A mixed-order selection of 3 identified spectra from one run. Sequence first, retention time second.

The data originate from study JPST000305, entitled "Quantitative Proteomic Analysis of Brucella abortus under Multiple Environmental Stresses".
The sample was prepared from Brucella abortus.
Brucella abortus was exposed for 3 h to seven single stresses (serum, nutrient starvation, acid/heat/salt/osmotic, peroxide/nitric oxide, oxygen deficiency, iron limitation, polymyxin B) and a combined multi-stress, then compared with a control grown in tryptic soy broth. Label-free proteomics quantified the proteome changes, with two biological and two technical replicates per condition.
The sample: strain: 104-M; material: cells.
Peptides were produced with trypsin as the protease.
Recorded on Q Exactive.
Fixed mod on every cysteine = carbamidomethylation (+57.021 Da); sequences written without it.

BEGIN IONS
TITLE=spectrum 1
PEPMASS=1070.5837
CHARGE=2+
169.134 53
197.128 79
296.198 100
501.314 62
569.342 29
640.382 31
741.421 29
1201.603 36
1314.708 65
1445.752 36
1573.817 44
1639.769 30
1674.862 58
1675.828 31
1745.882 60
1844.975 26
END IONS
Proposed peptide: PVVVATQMLESMITAPVPTR [0.99]
Fragment annotation:
- 296.198: b3
- 197.128: b2
- 1314.708: y12
- 1745.882: y16
- 1674.862: y15
- 169.134: a2
- 1573.817: y14
- 1445.752: y13
- 640.382: y6
- 569.342: y5
- 741.421: y7
- 1844.975: y17
Elution time: 75.5 minutes

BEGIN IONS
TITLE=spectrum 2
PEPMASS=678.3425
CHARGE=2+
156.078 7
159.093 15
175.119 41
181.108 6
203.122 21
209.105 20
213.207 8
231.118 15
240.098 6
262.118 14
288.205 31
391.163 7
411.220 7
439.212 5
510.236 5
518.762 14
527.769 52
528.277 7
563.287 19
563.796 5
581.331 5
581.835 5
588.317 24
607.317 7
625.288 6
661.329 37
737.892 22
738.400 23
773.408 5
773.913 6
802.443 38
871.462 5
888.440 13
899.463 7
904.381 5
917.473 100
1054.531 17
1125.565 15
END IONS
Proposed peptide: MVAHN(deam)GEINTLR [0.99]
Fragment annotation:
- 917.473: y8
- 527.769: y9 2+
- 175.119: y1
- 802.443: y7
- 288.205: y2
- 203.122: a2
- 209.105: AH internal
- 563.287: y10 2+
- 1054.531: y9
- 1125.565: y10
- 231.118: b2
- 518.762: y9-H2O 2+
- 411.220: a4
- 899.463: y8-H2O
- 181.108: AH-CO internal
- 439.212: b4
Elution time: 30.2 minutes

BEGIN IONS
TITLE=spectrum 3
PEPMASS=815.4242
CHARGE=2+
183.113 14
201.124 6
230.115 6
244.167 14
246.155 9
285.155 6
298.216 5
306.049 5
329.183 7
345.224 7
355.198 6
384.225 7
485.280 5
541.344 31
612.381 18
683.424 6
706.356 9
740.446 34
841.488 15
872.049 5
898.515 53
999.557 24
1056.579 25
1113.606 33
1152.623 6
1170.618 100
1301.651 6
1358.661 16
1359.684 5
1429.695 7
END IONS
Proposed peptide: VTAGMGGGTGTGAAPVVAR [0.99]
Fragment annotation:
- 1170.618: y14
- 898.515: y10
- 740.446: y8
- 1113.606: y13
- 541.344: y5
- 1056.579: y12
- 999.557: y11
- 612.381: y6
- 1358.661: y16
- 841.488: y9
- 244.167: a3
- 183.113: b2-H2O
- 706.356: y17-H2O 2+
- 246.155: y2
- 1429.695: y17
- 329.183: b4
- 345.224: y3
- 683.424: y7
- 1152.623: y14-H2O
- 1301.651: y15
- 230.115: TAG internal
- 201.124: b2
Elution time: 33.2 minutes